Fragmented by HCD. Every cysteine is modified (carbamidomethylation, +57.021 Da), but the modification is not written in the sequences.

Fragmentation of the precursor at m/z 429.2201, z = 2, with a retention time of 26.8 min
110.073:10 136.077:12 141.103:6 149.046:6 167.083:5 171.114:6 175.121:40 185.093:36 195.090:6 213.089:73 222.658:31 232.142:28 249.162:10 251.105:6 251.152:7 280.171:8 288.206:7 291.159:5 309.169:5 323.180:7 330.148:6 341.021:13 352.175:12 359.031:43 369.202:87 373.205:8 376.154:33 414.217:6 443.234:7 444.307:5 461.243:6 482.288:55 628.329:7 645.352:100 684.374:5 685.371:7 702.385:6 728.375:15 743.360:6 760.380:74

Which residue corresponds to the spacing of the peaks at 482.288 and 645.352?
gap=163.064; residue=tyrosine (Y); residue mass=163.063

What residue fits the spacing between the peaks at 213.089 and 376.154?
The gap is 163.065, which matches tyrosine (Y), residue mass 163.063.

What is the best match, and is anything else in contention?
PDYIHGR (99%)

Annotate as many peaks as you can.
645.352 -> y5, 369.202 -> y3, 760.380 -> y6, 213.089 -> b2, 482.288 -> y4, 175.121 -> y1, 185.093 -> a2, 376.154 -> b3, 232.142 -> y2, 352.175 -> y3-NH3, 136.077 -> immonium Y, 110.073 -> immonium H, 628.329 -> y5-NH3, 323.180 -> y5^2+, 251.152 -> IH internal, 195.090 -> HG internal, 414.217 -> YIH internal, 743.360 -> y6-NH3